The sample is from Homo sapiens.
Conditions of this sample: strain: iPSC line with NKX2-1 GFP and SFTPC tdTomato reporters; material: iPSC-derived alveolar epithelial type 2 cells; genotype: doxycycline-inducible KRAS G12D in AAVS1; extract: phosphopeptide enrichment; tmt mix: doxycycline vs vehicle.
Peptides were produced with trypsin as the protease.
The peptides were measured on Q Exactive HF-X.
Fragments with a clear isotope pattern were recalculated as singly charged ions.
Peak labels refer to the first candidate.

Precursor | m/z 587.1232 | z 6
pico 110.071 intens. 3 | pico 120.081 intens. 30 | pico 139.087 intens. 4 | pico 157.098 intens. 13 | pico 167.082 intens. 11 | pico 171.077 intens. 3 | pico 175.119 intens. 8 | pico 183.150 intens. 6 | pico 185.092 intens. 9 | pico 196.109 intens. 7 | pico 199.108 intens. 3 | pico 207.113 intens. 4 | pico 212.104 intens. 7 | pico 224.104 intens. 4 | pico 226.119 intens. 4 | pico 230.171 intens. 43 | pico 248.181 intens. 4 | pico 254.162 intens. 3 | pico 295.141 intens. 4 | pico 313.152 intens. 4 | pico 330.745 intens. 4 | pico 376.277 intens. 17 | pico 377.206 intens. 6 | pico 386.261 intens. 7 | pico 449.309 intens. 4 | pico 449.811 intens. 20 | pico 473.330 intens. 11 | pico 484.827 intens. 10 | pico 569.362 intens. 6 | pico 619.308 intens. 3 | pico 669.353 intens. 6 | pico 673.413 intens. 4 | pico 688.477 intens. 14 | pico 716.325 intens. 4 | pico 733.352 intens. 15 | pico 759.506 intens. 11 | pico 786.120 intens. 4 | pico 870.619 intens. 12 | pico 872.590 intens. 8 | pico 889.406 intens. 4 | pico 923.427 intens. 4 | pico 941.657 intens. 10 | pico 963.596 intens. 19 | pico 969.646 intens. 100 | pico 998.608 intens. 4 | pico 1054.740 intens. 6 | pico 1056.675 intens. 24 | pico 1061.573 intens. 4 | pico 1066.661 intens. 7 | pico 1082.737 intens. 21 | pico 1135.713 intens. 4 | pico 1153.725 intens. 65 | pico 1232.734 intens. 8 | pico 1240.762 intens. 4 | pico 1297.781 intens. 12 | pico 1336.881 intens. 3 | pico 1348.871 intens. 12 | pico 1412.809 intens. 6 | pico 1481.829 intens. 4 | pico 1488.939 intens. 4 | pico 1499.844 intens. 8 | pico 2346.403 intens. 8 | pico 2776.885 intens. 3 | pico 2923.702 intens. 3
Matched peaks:
m/z 175.119: y1+ +R
m/z 759.506: y5+
m/z 872.590: y6+ +L
m/z 969.646: y7+ +P
m/z 1056.675: y8+ +S
m/z 1153.725: y9+ +P
m/z 1240.762: y10+ +S
m/z 1297.781: y11+ +G
m/z 1412.809: y12+ +D
m/z 1499.844: y13+ +S
m/z 377.206: b1+ +(tmt)-M(ox)
m/z 619.308: b3+ +QN
m/z 733.352: b4+ +N
m/z 1135.713: y9-H2O+
m/z 1481.829: y13-H2O+
m/z 669.353: b4-CH4SO+
m/z 716.325: b4-NH3+
m/z 889.406: b6-H3PO4+
m/z 157.098: int. PS-CO
m/z 167.082: int. PS-H2O
m/z 185.092: int. PS
m/z 212.104: int. PN
m/z 295.141: int. PNT-H2O
m/z 313.152: int. PNT
m/z 120.081: imm. F
m/z 230.171: tag ion
Top hit: (tmt)-M(ox)QNNSS(ph)PSISPNTSFTSDGSPSPLGGIK(tmt)R (prob. 50%); (tmt)-M(ox)QNNSSPSIS(ph)PNTSFTSDGSPSPLGGIK(tmt)R (prob. 15%); (tmt)-M(ox)QNNS(ph)SPSISPNTSFTSDGSPSPLGGIK(tmt)R (prob. 15%)
Localization is not certain.
Protein: 5'-3' exoribonuclease 2 (XRN2, Q9H0D6)